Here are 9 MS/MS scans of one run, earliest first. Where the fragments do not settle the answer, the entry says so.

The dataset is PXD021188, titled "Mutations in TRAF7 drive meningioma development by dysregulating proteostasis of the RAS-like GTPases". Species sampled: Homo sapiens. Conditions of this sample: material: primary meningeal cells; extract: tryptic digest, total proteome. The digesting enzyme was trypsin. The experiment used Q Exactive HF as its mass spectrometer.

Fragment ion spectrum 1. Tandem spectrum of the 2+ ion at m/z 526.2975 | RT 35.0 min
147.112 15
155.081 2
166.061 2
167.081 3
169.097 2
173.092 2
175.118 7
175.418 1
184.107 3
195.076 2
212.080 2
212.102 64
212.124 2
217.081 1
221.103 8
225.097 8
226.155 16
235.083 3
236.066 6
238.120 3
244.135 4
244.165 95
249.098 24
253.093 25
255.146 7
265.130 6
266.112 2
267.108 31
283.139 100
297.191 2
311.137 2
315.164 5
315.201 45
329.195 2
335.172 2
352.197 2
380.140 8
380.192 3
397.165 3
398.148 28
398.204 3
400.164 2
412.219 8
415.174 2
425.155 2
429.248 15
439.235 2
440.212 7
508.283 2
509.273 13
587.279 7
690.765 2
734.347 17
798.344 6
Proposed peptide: no reliable match
Neutral mass: 1050.580 Da

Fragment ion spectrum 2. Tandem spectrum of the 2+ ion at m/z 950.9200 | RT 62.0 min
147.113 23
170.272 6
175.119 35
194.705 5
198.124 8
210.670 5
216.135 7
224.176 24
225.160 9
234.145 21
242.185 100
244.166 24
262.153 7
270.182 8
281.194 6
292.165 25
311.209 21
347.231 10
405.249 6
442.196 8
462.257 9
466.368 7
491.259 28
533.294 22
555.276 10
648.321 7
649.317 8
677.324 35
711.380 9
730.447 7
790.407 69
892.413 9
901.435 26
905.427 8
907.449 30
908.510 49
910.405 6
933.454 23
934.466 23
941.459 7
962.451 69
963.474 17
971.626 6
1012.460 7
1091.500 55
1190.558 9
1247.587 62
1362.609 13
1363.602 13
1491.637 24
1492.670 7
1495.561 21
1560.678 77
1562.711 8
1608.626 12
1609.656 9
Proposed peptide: unknown
Neutral mass: 1899.825 Da

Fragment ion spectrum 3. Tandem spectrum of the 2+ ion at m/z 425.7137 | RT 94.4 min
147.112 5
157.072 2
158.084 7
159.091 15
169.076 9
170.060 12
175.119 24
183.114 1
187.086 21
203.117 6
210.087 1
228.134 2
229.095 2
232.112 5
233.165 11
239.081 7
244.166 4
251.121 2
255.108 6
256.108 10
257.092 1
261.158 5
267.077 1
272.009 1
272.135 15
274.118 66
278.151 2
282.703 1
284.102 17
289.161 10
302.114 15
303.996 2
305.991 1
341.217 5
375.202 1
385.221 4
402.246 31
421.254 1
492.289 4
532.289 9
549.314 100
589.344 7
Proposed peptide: unidentified
Neutral mass: 849.413 Da

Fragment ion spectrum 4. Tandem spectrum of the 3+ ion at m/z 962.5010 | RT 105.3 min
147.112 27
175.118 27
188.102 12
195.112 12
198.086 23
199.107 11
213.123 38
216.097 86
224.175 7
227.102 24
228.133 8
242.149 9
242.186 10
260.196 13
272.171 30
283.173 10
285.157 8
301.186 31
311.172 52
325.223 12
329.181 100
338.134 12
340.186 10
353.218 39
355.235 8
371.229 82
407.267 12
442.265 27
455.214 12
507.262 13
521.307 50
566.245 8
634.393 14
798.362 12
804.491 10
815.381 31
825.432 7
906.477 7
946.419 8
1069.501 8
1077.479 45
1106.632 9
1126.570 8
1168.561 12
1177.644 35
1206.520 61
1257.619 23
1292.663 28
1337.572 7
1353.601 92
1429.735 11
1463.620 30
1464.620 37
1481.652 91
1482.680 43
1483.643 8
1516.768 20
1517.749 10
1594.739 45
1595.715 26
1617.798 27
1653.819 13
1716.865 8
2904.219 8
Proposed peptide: unassigned
Neutral mass: 2884.481 Da

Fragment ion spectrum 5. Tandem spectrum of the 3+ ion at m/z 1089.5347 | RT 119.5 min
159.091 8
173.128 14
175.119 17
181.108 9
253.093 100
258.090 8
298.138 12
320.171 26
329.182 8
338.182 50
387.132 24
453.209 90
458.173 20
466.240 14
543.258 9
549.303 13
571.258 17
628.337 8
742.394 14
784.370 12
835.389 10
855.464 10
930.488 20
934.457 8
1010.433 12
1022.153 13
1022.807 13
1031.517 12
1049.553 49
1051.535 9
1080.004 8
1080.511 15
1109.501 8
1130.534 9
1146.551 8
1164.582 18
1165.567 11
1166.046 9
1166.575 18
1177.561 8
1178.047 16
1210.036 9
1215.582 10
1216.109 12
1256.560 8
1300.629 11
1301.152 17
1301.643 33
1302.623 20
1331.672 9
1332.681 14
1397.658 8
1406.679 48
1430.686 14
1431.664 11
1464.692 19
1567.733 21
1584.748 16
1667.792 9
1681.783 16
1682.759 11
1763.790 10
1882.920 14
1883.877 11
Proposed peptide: no reliable match
Neutral mass: 3265.582 Da

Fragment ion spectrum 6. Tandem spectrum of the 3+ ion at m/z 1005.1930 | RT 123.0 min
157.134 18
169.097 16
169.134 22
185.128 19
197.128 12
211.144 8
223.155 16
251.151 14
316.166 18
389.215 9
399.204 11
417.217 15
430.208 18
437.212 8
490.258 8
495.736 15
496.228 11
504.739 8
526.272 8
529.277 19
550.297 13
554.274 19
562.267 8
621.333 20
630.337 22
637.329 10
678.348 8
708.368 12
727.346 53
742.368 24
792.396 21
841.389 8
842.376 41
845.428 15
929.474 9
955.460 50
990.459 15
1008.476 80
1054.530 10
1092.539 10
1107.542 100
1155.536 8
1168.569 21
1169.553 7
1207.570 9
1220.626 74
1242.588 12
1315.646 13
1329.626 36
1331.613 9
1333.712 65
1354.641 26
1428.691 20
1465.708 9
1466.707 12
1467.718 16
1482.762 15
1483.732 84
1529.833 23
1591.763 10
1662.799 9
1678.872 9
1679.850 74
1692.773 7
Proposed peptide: no reliable match
Neutral mass: 3012.557 Da

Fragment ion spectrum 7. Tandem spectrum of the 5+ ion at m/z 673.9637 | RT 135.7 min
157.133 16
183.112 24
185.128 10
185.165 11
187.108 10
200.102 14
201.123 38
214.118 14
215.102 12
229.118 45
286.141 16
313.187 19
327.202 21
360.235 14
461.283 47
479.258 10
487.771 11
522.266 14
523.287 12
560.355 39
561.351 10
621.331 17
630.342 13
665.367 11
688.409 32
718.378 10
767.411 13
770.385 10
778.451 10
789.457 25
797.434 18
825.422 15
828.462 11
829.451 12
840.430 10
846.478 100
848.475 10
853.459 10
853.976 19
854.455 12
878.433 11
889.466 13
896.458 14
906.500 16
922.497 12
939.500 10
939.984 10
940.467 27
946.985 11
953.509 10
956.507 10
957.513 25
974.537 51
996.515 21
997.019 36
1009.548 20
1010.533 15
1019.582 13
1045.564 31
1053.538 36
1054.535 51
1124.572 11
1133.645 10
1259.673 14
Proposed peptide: not identified
Neutral mass: 3364.782 Da

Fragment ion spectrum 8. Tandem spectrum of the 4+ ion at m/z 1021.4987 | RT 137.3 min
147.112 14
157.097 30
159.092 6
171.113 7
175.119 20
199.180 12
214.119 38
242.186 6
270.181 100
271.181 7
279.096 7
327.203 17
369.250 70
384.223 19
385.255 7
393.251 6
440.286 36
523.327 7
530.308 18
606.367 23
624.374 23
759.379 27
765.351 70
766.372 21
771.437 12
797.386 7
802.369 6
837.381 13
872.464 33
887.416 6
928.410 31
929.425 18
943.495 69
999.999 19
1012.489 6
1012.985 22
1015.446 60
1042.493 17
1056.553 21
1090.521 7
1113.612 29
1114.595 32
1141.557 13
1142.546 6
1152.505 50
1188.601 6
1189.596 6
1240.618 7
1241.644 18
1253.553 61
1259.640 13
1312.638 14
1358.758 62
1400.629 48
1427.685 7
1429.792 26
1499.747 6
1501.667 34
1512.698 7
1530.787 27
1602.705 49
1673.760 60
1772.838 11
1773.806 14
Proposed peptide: unknown
Neutral mass: 4081.966 Da

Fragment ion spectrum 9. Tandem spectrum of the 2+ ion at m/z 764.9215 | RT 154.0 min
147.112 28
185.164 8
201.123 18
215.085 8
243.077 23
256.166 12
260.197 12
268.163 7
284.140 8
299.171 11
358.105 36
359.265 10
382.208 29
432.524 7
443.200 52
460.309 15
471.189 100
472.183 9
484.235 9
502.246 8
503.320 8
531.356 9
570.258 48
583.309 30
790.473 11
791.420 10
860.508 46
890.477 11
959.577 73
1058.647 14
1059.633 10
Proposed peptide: not identified
Neutral mass: 1527.828 Da